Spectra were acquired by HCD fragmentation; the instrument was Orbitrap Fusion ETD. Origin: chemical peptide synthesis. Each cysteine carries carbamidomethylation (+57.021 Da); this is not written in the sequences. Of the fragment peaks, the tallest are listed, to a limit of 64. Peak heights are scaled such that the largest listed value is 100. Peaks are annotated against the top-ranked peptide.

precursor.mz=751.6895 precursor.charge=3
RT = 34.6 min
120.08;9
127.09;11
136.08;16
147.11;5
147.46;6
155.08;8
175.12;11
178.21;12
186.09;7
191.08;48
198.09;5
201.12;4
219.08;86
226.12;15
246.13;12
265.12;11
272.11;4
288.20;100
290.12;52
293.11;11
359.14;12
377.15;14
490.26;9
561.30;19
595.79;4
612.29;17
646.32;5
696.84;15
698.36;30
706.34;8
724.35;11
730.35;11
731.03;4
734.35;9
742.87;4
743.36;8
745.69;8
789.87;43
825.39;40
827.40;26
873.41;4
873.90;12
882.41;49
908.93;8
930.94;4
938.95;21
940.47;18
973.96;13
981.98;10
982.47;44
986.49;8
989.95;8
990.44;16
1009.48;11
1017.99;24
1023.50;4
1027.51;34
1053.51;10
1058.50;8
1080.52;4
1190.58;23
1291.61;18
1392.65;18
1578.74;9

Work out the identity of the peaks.
imm. Y at 136.08; b2-CH4SO at 155.08; y1 at 175.12; int. NA at 186.09; a2 at 191.08; int. SL at 201.12; b2 at 219.08; b3-CH4SO at 226.12; int. TY at 265.12; b3-H2O at 272.11; y2 at 288.20; b3 at 290.12; b4-H2O at 359.14; b4 at 377.15; y4 at 490.26; y5 at 561.30; y10(2+) at 595.79; y11(2+) at 646.32; y12(2+) at 696.84; y6 at 698.36; p-CH4SO(3+) at 730.35; p-H2O(3+) at 745.69; y14(2+) at 789.87; y15(2+) at 825.39; y7 at 827.40; y17(2+) at 938.95; y8 at 940.47; y18-NH3(2+) at 973.96; y18(2+) at 982.47; y19(2+) at 1017.99; y9 at 1027.51; y20(2+) at 1053.51; y10 at 1190.58; y11 at 1291.61; y14 at 1578.74

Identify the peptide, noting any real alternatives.
M[Oxidation]AASLNAGETTYSLEHASDLR
Confidence: 99%

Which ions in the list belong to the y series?
y1, y2, y4, y5, y6, y7, y8, y9, y10, y11, y12, y14, y15, y17, y18, y19 and y20.